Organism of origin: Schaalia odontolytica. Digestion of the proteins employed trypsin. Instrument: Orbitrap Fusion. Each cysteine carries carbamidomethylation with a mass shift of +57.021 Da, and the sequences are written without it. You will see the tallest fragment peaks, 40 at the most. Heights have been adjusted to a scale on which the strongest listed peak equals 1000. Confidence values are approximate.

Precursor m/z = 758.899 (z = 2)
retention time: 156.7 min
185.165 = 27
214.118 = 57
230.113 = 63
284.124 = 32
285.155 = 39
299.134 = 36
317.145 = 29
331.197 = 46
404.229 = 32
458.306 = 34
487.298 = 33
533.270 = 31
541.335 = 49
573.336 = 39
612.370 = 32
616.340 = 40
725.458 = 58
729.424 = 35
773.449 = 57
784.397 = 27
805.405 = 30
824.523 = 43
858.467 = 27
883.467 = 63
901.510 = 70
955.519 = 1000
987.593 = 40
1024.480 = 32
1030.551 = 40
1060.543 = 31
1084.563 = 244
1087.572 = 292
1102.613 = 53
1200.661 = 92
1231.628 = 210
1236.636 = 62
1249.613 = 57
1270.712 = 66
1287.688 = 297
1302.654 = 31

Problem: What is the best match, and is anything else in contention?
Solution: TQSLGEQTVDLLGR
How sure: 99%

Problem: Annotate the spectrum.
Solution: 230.113: b2, 299.134: b3-H2O, 317.145: b3, 458.306: y4, 573.336: y5, 773.449: y7, 901.510: y8, 1030.551: y9, 1087.572: y10, 1200.661: y11, 1287.688: y12

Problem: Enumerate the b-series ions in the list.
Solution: b2 and b3.